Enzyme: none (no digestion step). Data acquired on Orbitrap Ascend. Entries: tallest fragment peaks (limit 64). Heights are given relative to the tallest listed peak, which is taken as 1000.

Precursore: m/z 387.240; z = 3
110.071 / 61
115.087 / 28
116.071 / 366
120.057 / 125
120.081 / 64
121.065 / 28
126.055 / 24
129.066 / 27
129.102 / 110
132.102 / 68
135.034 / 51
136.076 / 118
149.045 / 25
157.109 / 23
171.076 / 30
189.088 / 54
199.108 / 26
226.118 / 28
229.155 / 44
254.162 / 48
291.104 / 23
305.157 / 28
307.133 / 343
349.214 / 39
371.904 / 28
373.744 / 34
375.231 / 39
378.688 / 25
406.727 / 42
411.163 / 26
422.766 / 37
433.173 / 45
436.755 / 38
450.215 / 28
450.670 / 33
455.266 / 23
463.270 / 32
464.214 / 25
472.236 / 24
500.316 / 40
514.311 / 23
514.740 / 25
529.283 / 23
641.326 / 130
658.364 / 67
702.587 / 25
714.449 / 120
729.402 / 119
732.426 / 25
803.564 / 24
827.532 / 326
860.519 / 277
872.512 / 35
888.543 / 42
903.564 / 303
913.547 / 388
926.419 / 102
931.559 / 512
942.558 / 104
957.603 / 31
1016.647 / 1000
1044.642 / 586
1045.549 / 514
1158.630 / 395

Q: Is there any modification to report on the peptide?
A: No, none.

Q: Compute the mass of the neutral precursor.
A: The calculation (m/z − 1.00728) × 3 returns 1158.698 Da.

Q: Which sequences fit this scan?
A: {"RPRPPQKALP": 0.99}

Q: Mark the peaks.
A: 116.071 -> y1, 229.155 -> y2, 254.162 -> b2, 514.311 -> b9-NH3++, 732.426 -> b6, 860.519 -> b7, 903.564 -> a8, 913.547 -> b8-H2O, 931.559 -> b8, 1016.647 -> a9, 1044.642 -> b9